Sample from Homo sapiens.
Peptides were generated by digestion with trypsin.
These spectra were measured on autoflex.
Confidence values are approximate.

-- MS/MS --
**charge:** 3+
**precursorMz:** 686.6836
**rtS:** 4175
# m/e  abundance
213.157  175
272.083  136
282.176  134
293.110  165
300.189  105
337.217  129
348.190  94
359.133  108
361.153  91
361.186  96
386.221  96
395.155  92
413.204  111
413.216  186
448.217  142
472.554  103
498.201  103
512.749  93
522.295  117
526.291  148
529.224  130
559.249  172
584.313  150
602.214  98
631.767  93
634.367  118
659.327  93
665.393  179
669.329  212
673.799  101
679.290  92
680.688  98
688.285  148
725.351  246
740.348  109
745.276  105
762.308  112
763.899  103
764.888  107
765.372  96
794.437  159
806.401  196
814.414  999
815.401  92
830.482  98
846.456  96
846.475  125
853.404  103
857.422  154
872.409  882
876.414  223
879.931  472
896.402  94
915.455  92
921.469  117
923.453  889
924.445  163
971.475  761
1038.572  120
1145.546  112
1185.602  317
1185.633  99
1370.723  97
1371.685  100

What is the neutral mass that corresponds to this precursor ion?
The neutral mass is 2057.029 Da, from (m/z − 1.00728) × 3.

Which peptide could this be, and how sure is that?
1. VLSMTGVGQTLVWC(+57.02)LHKE (prob. 0.99)

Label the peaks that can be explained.
213.157 b2
300.189 b3
413.216 y3
526.291 y4
584.313 y9-H2O(2+)
680.688 precursor-H2O(3+)
763.899 y13(2+)
814.414 y14(2+)
872.409 y6
879.931 y15(2+)
923.453 y16(2+)
971.475 y7
1185.602 y9

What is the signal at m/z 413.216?
The identity of the m/z 413.216 peak is y3: the last 3 residues (HKE), charge 1+.